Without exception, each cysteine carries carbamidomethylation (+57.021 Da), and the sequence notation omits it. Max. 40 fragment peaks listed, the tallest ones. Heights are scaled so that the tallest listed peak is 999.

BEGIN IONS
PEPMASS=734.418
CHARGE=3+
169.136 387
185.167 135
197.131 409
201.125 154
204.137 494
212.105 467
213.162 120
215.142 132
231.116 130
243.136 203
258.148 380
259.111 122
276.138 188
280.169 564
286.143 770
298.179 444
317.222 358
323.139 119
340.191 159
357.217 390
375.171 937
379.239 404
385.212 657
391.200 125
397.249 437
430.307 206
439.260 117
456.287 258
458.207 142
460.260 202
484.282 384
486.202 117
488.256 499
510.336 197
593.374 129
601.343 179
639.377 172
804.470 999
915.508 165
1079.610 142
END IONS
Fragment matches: no ion series assigned
Assignment: none found
Precursor neutral mass: 2200.232 Da

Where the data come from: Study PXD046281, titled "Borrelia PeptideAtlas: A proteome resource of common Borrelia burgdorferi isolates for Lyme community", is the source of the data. The specimen is from Borreliella burgdorferi.